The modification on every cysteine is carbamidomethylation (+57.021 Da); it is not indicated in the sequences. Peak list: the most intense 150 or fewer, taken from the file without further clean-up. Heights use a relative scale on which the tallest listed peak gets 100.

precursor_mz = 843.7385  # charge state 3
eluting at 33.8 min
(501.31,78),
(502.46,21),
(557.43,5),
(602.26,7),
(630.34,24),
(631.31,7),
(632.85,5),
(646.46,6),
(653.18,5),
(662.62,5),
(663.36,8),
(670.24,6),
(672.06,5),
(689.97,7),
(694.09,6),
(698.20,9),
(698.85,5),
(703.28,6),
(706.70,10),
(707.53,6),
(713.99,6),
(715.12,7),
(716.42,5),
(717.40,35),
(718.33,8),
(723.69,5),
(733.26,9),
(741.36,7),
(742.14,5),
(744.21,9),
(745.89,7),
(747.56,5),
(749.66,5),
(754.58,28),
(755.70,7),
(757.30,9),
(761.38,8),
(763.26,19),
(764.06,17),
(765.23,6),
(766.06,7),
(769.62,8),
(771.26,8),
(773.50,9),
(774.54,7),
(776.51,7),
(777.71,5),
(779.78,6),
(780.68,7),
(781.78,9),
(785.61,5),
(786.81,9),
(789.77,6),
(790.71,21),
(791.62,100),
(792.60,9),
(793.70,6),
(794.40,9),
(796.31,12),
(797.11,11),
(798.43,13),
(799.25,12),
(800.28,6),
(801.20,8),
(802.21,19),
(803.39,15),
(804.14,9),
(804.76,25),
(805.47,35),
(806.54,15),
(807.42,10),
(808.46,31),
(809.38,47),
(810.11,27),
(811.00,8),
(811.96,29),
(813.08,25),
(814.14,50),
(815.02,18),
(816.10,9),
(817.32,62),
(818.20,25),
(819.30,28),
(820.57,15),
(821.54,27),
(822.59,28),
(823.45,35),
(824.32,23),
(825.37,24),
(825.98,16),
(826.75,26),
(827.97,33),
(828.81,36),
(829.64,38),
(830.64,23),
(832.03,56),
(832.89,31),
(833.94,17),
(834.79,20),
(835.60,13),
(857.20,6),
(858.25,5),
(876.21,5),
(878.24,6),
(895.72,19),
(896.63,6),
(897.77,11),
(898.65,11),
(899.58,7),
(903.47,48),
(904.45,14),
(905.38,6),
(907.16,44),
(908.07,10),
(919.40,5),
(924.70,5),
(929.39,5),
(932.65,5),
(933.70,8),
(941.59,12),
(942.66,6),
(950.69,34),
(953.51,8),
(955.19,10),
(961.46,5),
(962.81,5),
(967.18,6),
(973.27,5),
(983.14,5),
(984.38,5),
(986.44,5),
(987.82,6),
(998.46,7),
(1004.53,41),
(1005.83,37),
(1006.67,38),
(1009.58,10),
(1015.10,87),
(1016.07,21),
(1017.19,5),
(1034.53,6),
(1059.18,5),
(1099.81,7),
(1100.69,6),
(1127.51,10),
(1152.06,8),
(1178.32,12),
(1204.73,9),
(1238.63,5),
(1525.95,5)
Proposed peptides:
#1 [Carbamyl]-IISAHGCKVDNSSLTGESEPQTR - 50%
#2 IISAHGCK[Carbamyl]VDNSSLTGESEPQTR - 40%
From protein: Sodium/potassium-transporting ATPase subunit alpha-3 (Atp1a3, Q6PIC6); Residues: 195-217; Organism: Mus musculus; Precursor neutral mass: 2528.194 Da
Matched peaks, assuming the first: y4 (501.31) | y4 M+1 (502.46) | y5 (630.34) | y5 M+1 (631.31) | y12++ (646.46) | b12++ (663.36) | y6 (717.40) | y6 M+1 (718.33) | b15++ (814.14) | y8 (903.47) | y8 M+1 (904.45) | b17++ (907.16) | b18++ (950.69) | y18++ (983.14) | y9 (1004.53) | b9 (1009.58) | b19++ (1015.10) | b21++ (1127.51) | b22++ or y22-H2O++ (1178.32) | y11 (1204.73) | b11 (1238.63)

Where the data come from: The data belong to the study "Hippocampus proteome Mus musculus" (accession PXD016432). Sampled organism(s): Mus musculus. The digestion used trypsin. Instrument = Orbitrap Fusion ETD; fragmentation = CID. Expect fragment mass errors of up to 0.5 m/z.